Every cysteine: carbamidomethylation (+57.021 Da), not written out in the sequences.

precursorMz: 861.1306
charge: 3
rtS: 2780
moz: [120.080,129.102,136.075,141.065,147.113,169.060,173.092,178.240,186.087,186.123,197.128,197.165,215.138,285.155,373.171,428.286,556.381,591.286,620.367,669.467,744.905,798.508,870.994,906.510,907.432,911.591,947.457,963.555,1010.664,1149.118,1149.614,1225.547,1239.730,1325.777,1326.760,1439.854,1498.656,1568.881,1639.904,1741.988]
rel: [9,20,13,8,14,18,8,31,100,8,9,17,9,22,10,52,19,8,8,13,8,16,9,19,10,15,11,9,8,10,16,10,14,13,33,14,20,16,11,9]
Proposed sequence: ANVSNGNIATAEISNDVLQ(+0.98)LKPLAK
Probability: 0.99
Mods: deamidation on Q19
Chemical formula: C111H189N31O39
Mass error: -2.3 ppm
Explained intensity: 68%
Cleavages seen: 15 of 24
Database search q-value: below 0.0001
Observed mass: 2580.370 Da
Fragment matches: 147.113 -> y1, 428.286 -> y4, 556.381 -> y5, 669.467 -> y6, 798.508 -> y7, 911.591 -> y8, 1010.664 -> y9, 1239.730 -> y11, 620.367 -> y11^2, 1326.760 -> y12, 1439.854 -> y13, 1568.881 -> y14, 870.994 -> y16^2, 906.510 -> y17^2, 1149.118 -> y22^2, 186.087 -> b2, 285.155 -> b3, 129.102 -> y1-18, 169.060 -> b2-17, 173.092 -> internal AT, 373.171 -> internal ATAE, 1149.614 -> y22^2 iso1

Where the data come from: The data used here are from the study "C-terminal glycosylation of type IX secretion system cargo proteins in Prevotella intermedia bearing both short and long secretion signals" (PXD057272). The biological source of the sample is Prevotella intermedia ATCC 25611 = DSM 20706. Conditions of this sample: strain: ATCC 25611; medium: brain-heart infusion and tryptic soy broth with hemin, vitamin K and cysteine; time: 24 h growth. Protein digestion was performed with trypsin. Run on Orbitrap Fusion Lumos, fragmented with HCD.